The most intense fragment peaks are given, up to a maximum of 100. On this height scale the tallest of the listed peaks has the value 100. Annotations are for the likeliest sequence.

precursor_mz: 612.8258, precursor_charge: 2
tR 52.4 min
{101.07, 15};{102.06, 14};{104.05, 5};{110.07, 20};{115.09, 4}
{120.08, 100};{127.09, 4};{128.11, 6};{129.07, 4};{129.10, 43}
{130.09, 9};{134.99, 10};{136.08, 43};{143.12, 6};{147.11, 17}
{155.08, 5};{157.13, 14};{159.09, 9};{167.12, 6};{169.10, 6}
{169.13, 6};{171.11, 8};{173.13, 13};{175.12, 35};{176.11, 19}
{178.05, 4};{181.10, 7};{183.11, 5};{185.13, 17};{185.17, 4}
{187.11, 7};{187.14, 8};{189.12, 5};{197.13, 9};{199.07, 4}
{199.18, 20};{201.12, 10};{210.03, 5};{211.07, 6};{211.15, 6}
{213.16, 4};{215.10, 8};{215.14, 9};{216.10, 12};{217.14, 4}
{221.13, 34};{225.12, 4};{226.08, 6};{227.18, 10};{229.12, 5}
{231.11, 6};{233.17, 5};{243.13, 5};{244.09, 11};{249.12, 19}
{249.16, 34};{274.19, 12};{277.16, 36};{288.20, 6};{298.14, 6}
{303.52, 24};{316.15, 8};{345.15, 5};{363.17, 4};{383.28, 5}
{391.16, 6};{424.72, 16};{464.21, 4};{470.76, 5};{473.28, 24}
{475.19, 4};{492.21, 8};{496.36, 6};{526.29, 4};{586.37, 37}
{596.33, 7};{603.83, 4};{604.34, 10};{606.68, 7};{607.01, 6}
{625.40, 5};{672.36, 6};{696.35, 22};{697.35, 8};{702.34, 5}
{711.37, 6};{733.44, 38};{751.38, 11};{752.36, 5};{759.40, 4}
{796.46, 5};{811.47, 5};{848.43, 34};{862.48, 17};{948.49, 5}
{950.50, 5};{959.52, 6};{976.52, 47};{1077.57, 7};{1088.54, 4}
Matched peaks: immonium E (102.06); immonium F (120.08); y1 (175.12); a2 (221.13); b2-H2O (231.11); b2 (249.12); y2 (288.20); b3 (363.17); int. NEF (391.16); y4 (473.28); b4-NH3 (475.19); b4 (492.21); y5 (586.37); y6 (733.44); b6 (752.36); y7 (862.48); y8 (976.52); y9 (1077.57)
Best match: FTNEFINAIR
Conf.: very strong
PTMs: none; Chemical formula: C56H85N15O16; Mass error: +5.9 ppm; Intensity explained: 34%; Neutral mass: 1223.637 Da

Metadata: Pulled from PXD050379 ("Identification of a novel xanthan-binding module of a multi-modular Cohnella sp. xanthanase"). The origin of the sample is Cohnella sp. Sample conditions: strain: 56 VKM B-36720; genome: JAZDQE000000000; material: culture supernatant (secretome); extract: in-gel tryptic digest. Proteins were cut into peptides with trypsin. Instrument used: Q Exactive HF. Fragmentation used: HCD.